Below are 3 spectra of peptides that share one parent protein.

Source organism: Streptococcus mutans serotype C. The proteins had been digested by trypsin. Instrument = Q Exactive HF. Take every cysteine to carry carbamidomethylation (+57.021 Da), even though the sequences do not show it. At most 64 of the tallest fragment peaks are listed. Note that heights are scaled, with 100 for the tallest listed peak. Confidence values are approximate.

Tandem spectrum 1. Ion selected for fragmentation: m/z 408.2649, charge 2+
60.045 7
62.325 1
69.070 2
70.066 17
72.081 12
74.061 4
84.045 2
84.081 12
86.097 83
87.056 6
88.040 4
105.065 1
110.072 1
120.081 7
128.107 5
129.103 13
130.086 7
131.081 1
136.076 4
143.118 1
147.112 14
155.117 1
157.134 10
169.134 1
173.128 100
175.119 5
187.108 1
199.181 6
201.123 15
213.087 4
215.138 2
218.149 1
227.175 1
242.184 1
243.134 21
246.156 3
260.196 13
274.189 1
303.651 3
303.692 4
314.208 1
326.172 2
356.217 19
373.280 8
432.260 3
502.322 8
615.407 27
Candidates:
1) SILELLK, 0.99
Peak annotations: 60.045 -> a(1), 84.045 -> imm. E-H2O, 84.081 -> imm. K-NH3, 86.097 -> imm. L/I, 129.103 -> y(1)-H2O, 130.086 -> y(1)-NH3, 147.112 -> y(1), 173.128 -> a(2), 199.181 -> int(IL-CO), 201.123 -> b(2), 215.138 -> int(LE-CO), 227.175 -> int(IL), 242.184 -> y(2)-H2O, 243.134 -> int(LE), 260.196 -> y(2), 314.208 -> b(3), 356.217 -> int(ILE), 373.280 -> y(3), 502.322 -> y(4), 615.407 -> y(5)

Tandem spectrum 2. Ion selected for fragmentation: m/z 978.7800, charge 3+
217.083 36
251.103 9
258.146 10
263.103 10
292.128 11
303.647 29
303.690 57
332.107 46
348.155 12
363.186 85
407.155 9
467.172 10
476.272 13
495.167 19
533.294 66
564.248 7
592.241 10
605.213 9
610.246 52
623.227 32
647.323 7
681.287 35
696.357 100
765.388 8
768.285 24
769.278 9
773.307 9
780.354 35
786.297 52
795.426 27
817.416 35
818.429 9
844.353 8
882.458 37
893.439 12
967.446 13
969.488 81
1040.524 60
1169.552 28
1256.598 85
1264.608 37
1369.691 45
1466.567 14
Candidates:
1) TDDYQYPSYFDAVISEASSVYGISEK, 0.99
Peak annotations: 217.083 -> b(2), 251.103 -> int(SY), 258.146 -> y(2)-H2O, 263.103 -> int(FD), 292.128 -> int(YQ), 332.107 -> b(3), 348.155 -> int(YPS), 363.186 -> y(3), 407.155 -> int(DYQ), 476.272 -> y(4), 495.167 -> b(4), 533.294 -> y(5), 605.213 -> b(5)-H2O, 610.246 -> int(PSYFD), 623.227 -> b(5), 681.287 -> int(PSYFDA), 696.357 -> y(6), 768.285 -> b(6)-H2O, 769.278 -> b(6)-NH3, 786.297 -> b(6), 795.426 -> y(7), 882.458 -> y(8), 969.488 -> y(9), 1040.524 -> y(10), 1169.552 -> y(11), 1256.598 -> y(12), 1369.691 -> y(13), 1466.567 -> b(12)

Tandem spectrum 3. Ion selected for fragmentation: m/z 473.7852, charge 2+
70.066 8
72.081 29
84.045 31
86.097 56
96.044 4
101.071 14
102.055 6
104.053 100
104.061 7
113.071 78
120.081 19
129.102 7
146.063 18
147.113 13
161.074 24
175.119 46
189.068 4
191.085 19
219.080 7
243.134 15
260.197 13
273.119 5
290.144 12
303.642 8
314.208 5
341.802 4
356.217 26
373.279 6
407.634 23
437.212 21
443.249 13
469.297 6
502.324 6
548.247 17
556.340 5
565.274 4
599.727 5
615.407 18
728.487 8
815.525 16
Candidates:
1) MSILELLK, 0.99
Peak annotations: 84.045 -> imm. E-H2O, 86.097 -> imm. L/I, 102.055 -> imm. E, 104.053 -> imm. M, 129.102 -> y(1)-H2O, 147.113 -> y(1), 191.085 -> a(2), 219.080 -> b(2), 260.197 -> y(2), 314.208 -> int(SIL), 356.217 -> int(ILE), 373.279 -> y(3), 443.249 -> int(SILE), 502.324 -> y(4), 615.407 -> y(5), 728.487 -> y(6), 815.525 -> y(7)

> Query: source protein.
Penicillin-binding protein PBP2A (pbp2a, A0AAX1K1Z5).

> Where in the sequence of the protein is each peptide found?
MSILELLK (1-8), SILELLK (2-8), TDDYQYPSYFDAVISEASSVYGISEK (328-353).

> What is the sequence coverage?
Coverage = 34/758 residues = 4%.